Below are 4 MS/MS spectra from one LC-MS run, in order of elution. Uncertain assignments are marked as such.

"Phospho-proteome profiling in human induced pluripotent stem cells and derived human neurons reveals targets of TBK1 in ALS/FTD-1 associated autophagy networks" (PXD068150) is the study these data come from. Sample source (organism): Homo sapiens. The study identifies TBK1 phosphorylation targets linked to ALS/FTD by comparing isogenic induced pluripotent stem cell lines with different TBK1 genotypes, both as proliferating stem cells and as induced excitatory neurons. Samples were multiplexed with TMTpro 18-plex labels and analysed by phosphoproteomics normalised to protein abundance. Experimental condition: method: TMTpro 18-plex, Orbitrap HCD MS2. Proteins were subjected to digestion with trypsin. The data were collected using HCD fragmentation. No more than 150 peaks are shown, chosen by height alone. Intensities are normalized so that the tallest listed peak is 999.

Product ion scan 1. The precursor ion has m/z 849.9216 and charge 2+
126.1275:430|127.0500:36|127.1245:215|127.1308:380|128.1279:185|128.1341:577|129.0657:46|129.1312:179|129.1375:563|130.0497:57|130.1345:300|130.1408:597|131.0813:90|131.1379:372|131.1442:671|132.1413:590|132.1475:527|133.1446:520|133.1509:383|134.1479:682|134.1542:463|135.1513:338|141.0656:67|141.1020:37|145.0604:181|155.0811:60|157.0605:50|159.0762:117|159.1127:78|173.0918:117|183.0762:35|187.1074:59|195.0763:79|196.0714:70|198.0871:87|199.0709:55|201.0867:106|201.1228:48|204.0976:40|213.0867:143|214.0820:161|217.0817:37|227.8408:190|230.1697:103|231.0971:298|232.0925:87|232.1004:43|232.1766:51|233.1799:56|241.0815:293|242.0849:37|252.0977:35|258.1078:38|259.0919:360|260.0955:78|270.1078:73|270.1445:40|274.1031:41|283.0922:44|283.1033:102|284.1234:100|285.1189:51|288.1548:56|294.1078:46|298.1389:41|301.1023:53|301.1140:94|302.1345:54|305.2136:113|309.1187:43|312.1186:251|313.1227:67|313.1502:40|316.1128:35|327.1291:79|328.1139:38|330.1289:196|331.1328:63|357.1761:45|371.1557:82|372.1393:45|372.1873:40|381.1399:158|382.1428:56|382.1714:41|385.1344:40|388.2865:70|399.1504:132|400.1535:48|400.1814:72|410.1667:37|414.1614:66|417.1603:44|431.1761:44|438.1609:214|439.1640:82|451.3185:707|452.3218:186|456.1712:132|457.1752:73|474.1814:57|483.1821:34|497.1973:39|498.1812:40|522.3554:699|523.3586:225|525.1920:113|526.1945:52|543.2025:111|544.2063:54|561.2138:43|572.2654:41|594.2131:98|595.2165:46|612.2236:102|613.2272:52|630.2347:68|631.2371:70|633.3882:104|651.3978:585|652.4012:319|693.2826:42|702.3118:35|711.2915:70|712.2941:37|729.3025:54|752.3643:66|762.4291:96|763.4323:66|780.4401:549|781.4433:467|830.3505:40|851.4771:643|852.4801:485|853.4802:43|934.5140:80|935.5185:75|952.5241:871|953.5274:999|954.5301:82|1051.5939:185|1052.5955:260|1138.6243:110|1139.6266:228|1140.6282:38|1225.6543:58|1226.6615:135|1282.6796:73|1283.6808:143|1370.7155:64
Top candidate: EEASGSSVTAEEAK(tmtpro) (99%)
Formula: C63[13C]7H116N16[15N]2O30
Precursor mass error: +0.4 ppm
Share of listed intensity explained: 75%
Bonds covered: 11 of 13
Source protein: X-ray repair cross-complementing protein 5 (XRCC5, P13010)
Species: Homo sapiens
Identified fragments: tag reporter = 126.1275 | internal SG-H2O = 127.0500 | tag reporter = 127.1245 | tag reporter = 127.1308 | tag reporter = 128.1279 | tag reporter = 128.1341 | tag reporter = 129.1312 | tag reporter = 129.1375 | tag reporter = 130.1345 | tag reporter = 130.1408 | internal AS-CO = 131.0813 | tag reporter = 131.1379 | tag reporter = 131.1442 | tag reporter = 132.1413 | tag reporter = 132.1475 | tag reporter = 133.1446 | tag reporter = 133.1509 | tag reporter = 134.1479 | tag reporter = 134.1542 | tag reporter = 135.1513 | internal AS-H2O = 141.0656 | internal SG = 145.0604 | internal TA-H2O = 155.0811 | internal AS = 159.0762 | internal SV-CO = 159.1127 | internal TA = 173.0918 | internal EA-H2O = 183.0762 | internal SV = 187.1074 | internal EA = 201.0867 | internal VT = 201.1228 | internal SGS-H2O = 214.0820 | a2 = 231.0971 | internal SGS = 232.0925 | a2 iso1 = 232.1004 | b2-H2O = 241.0815 | b2-H2O iso1 = 242.0849 | b2 = 259.0919 | b2 iso1 = 260.0955 | internal SVT-H2O = 270.1445 | internal SVT = 288.1548 | a3 = 302.1345 | whole tag = 305.2136 | b3-H2O = 312.1186 | b3-H2O iso1 = 313.1227 | b3 = 330.1289 | b3 iso1 = 331.1328 | b4-H2O = 399.1504 | b4-H2O iso1 = 400.1535 | b4 = 417.1603 | internal TAEE = 431.1761 | y1 = 451.3185 | y1 iso1 = 452.3218 | b5-H2O = 456.1712 | b5-H2O iso1 = 457.1752 | b5 = 474.1814 | y2 = 522.3554 | y2 iso1 = 523.3586 | b6-H2O = 543.2025 | b6-H2O iso1 = 544.2063 | b6 = 561.2138 | b7-H2O = 630.2347 | y3-H2O = 633.3882 | y3 = 651.3978 | y3 iso1 = 652.4012 | b8-H2O = 729.3025 | y4-H2O = 762.4291 | y4-H2O iso1 = 763.4323 | y4 = 780.4401 | y4 iso1 = 781.4433 | b9-H2O = 830.3505 | y6-H2O = 934.5140 | y6-H2O iso1 = 935.5185 | y6 = 952.5241 | y6 iso1 = 953.5274 | y6 iso2 = 954.5301 | y7 = 1051.5939 | y8 = 1138.6243 | y9 = 1225.6543 | y10 = 1282.6796

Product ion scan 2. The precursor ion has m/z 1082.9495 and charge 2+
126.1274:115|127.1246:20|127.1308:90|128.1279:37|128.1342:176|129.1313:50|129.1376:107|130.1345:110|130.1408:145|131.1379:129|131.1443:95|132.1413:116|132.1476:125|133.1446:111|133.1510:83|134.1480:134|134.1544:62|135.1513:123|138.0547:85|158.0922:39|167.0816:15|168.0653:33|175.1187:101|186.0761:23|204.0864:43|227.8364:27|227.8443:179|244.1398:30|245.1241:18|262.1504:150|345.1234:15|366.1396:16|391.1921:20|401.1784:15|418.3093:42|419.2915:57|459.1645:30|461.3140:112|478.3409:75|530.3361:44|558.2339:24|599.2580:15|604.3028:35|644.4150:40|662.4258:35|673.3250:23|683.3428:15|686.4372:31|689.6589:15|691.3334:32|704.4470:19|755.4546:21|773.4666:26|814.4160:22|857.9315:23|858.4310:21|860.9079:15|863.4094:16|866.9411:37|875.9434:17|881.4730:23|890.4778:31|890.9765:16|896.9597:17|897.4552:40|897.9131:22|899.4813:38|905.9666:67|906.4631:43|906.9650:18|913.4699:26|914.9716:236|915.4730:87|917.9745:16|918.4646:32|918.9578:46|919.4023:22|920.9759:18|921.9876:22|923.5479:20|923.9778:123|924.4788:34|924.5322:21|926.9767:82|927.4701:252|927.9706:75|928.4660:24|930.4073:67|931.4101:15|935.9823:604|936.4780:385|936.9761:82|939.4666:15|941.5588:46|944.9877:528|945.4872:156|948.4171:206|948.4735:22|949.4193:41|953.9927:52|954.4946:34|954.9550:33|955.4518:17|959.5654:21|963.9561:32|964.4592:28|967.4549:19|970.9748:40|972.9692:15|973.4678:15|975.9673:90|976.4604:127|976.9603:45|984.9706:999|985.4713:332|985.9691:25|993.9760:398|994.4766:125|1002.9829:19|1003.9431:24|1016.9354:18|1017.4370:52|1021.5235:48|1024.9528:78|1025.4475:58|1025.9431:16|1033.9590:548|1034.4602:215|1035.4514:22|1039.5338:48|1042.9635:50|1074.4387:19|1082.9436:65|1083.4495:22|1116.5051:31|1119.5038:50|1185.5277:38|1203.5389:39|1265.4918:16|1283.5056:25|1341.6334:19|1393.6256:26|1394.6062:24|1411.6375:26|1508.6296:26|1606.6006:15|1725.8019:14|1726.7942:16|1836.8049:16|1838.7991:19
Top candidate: (tmtpro)-RS(ph)RS(ph)VS(ph)PC(cam)SNVESR (95%)
Formula: C70[13C]7H137N26[15N]2O36P3S
Precursor mass error: -0.7 ppm
Share of listed intensity explained: 35%
Bonds covered: 7 of 13
Source protein: Serine/arginine repetitive matrix protein 2 (SRRM2, Q9UQ35)
Species: Homo sapiens
Identified fragments: tag reporter = 126.1274 | tag reporter = 127.1246 | tag reporter = 127.1308 | tag reporter = 128.1279 | tag reporter = 128.1342 | tag reporter = 129.1313 | tag reporter = 129.1376 | tag reporter = 130.1345 | tag reporter = 130.1408 | tag reporter = 131.1379 | tag reporter = 131.1443 | tag reporter = 132.1413 | tag reporter = 132.1476 | tag reporter = 133.1446 | tag reporter = 133.1510 | tag reporter = 134.1480 | tag reporter = 134.1544 | tag reporter = 135.1513 | y1-NH3 = 158.0922 | y1 = 175.1187 | y2-H2O = 244.1398 | y2-NH3 = 245.1241 | y2 = 262.1504 | internal PC(cam)S = 345.1234 | y3 = 391.1921 | internal PC(cam)SN = 459.1645 | b1 = 461.3140 | b2-H3PO4 = 530.3361 | internal PC(cam)SNV = 558.2339 | y5 = 604.3028 | y6-H2O = 673.3250 | b3-H3PO4 = 686.4372 | y6 = 691.3334 | y8-H2O = 930.4073 | y8-H2O iso1 = 931.4101 | y8 = 948.4171 | y8 iso1 = 949.4193 | y9-H3PO4 = 1017.4370 | precursor-H3PO4++ = 1033.9590 | precursor-H3PO4++ iso1 = 1034.4602 | precursor-NH3++ = 1074.4387 | precursor++ = 1082.9436 | precursor++ iso1 = 1083.4495 | y10-H3PO4 = 1116.5051 | b6-H3PO4 = 1119.5038 | y11-H3PO4 = 1283.5056 | y13-H3PO4 = 1606.6006

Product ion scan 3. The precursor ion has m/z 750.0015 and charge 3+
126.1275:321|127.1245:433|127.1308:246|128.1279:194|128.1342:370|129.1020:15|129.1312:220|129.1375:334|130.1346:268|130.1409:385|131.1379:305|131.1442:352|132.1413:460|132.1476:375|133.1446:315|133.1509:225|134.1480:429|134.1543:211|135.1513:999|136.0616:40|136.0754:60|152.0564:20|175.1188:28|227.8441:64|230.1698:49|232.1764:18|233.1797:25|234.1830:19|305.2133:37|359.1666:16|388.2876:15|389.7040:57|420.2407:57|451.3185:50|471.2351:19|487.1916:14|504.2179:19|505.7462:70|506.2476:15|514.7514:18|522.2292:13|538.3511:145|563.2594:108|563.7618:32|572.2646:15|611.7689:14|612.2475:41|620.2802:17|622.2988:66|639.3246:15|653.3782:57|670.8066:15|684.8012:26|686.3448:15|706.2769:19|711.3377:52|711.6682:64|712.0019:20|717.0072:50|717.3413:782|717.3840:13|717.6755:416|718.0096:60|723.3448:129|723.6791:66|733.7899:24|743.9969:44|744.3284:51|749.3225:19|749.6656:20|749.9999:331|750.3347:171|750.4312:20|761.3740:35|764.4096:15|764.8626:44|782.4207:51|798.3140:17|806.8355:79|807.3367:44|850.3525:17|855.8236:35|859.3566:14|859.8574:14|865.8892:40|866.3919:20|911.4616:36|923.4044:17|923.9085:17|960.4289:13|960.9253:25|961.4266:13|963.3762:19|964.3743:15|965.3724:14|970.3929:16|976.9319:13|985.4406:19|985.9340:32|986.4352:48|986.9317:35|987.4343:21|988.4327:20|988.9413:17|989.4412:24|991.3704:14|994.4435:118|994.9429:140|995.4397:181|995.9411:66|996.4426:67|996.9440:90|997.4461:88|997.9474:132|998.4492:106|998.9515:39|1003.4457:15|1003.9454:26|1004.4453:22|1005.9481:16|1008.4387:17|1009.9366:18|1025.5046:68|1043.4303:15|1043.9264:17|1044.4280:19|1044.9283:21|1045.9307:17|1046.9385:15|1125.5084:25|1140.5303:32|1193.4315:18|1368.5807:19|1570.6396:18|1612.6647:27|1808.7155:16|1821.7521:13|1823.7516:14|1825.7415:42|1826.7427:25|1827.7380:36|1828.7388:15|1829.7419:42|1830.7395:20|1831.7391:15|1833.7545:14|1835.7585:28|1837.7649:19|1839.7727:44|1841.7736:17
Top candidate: (tmtpro)-DSDRYS(ph)DNEEDSK(tmtpro) (99%)
Formula: C76[13C]14H141N20[15N]4O40P
Precursor mass error: +0.0 ppm
Share of listed intensity explained: 77%
Bonds covered: 11 of 12
Source protein: Lamina-associated polypeptide 2, isoforms beta/gamma (TMPO, P42167)
Species: Homo sapiens
Identified fragments: tag reporter = 126.1275 | tag reporter = 127.1245 | tag reporter = 127.1308 | tag reporter = 128.1279 | tag reporter = 128.1342 | tag reporter = 129.1312 | tag reporter = 129.1375 | tag reporter = 130.1346 | tag reporter = 130.1409 | tag reporter = 131.1379 | tag reporter = 131.1442 | tag reporter = 132.1413 | tag reporter = 132.1476 | tag reporter = 133.1446 | tag reporter = 133.1509 | tag reporter = 134.1480 | tag reporter = 134.1543 | tag reporter = 135.1513 | immonium Y = 136.0754 | whole tag = 305.2133 | internal SDR = 359.1666 | b4++ = 389.7040 | b1 = 420.2407 | y1 = 451.3185 | b5++ = 471.2351 | b6-H3PO4++ = 505.7462 | b6-H3PO4++ iso1 = 506.2476 | internal SDRY = 522.2292 | y2 = 538.3511 | b7-H3PO4++ = 563.2594 | b7-H3PO4++ iso1 = 563.7618 | b7++ = 612.2475 | b8-H3PO4++ = 620.2802 | b3 = 622.2988 | y3 = 653.3782 | b9-H3PO4++ = 684.8012 | precursor-H3PO4+++ = 717.3413 | precursor-H3PO4+++ iso1 = 717.6755 | precursor-H3PO4+++ iso2 = 718.0096 | b9++ = 733.7899 | precursor-H2O+++ = 743.9969 | precursor-H2O+++ iso1 = 744.3284 | precursor+++ = 749.9999 | precursor+++ iso1 = 750.3347 | b4-NH3 = 761.3740 | y4-H2O = 764.4096 | y10-H3PO4++ = 764.8626 | y4 = 782.4207 | b10++ = 798.3140 | b11-H3PO4++ = 806.8355 | b11-H3PO4++ iso1 = 807.3367 | b12-H3PO4++ = 850.3525 | b11++ = 855.8236 | y12-H3PO4++ = 865.8892 | y12-H3PO4++ iso1 = 866.3919 | y5 = 911.4616 | y6 = 1025.5046 | b7-H3PO4 = 1125.5084 | y7 = 1140.5303 | b11-H3PO4 = 1612.6647

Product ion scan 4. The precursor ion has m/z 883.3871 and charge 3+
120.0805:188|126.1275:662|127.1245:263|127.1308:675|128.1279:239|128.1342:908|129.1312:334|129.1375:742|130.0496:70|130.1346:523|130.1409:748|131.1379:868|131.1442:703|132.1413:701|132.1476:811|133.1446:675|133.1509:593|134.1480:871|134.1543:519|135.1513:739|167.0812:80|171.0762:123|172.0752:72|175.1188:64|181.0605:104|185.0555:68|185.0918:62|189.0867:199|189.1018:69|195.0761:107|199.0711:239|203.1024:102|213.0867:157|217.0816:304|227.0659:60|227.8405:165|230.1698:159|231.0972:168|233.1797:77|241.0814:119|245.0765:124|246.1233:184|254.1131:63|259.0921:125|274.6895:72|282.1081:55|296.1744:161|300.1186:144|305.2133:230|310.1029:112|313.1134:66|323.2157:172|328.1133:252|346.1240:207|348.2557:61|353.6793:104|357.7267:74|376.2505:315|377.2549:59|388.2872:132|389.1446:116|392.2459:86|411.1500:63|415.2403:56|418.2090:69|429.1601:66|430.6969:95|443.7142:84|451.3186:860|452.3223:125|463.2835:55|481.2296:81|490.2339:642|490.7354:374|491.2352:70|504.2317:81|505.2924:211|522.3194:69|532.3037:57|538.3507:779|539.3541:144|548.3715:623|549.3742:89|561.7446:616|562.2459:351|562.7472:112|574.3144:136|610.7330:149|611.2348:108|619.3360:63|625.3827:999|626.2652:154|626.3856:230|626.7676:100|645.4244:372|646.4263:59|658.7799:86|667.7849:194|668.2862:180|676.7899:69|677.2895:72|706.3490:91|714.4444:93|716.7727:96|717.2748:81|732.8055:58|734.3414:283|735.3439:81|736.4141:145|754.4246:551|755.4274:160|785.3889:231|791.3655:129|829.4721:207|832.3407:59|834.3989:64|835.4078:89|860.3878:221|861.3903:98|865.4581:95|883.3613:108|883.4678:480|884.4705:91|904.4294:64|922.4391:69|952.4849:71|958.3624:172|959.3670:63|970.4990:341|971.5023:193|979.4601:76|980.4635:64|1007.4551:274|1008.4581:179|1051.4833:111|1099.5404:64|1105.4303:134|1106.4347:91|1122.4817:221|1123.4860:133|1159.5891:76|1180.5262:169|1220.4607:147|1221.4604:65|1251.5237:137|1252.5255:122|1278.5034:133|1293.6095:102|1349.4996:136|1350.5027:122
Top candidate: (tmtpro)-SAS(ph)SDTSEELNSQDS(ph)PPK(tmtpro) picked at isotope +1 (40%); alternatively (tmtpro)-SAS(ph)SDTSEELN(deam)S(ph)QDSPPK(tmtpro) (25%); alternatively (tmtpro)-SASS(ph)DTSEELNSQDS(ph)PPK(tmtpro) picked at isotope +1 (20%); alternatively (tmtpro)-SAS(ph)SDTSEELNS(ph)Q(deam)DSPPK(tmtpro) (5%)
Source protein: Na(+)/H(+) exchange regulatory cofactor NHE-RF1 (NHERF1, O14745)
Species: Homo sapiens
Identified fragments for the leading candidate: tag reporter = 126.1275 | tag reporter = 127.1245 | tag reporter = 127.1308 | tag reporter = 128.1279 | tag reporter = 128.1342 | tag reporter = 129.1312 | tag reporter = 129.1375 | tag reporter = 130.1346 | tag reporter = 130.1409 | tag reporter = 131.1379 | tag reporter = 131.1442 | tag reporter = 132.1413 | tag reporter = 132.1476 | tag reporter = 133.1446 | tag reporter = 133.1509 | tag reporter = 134.1480 | tag reporter = 134.1543 | tag reporter = 135.1513 | y2++ = 274.6895 | whole tag = 305.2133 | y3++ = 323.2157 | internal SEE-H2O = 328.1133 | internal SEE = 346.1240 | y4-H3PO4++ = 357.7267 | b1 = 392.2459 | y5-H3PO4++ = 415.2403 | y1 = 451.3186 | y1 iso1 = 452.3223 | b2 = 463.2835 | b3-H3PO4 = 532.3037 | y2 = 548.3715 | y2 iso1 = 549.3742 | b4-H3PO4 = 619.3360 | y3 = 645.4244 | y3 iso1 = 646.4263 | y4-H3PO4 = 714.4444 | y5-H3PO4 = 829.4721 | b5 = 832.3407 | b6-H3PO4 = 835.4078 | b7-H3PO4 = 922.4391 | b8-H3PO4 = 1051.4833 | b9-H3PO4 = 1180.5262 | b9 = 1278.5034 | b10-H3PO4 = 1293.6095